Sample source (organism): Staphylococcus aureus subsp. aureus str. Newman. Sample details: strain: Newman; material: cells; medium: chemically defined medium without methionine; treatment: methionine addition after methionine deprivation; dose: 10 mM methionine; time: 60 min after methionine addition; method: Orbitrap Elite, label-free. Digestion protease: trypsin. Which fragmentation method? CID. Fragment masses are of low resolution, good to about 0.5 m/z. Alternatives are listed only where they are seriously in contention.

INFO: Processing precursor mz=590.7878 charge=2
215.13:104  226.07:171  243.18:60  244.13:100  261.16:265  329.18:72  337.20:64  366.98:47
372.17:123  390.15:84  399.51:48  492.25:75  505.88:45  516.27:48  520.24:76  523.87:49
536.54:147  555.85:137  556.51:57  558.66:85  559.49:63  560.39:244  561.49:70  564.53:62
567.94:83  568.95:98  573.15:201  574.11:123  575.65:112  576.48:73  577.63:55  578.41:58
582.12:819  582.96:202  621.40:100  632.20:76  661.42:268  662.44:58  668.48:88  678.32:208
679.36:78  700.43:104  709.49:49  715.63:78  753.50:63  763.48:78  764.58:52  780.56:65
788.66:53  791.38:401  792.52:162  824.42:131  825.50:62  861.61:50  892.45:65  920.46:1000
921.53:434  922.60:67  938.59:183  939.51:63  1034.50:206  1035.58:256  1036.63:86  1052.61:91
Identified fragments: none made
Sequence: unknown
Neutral mass: 1179.561 Da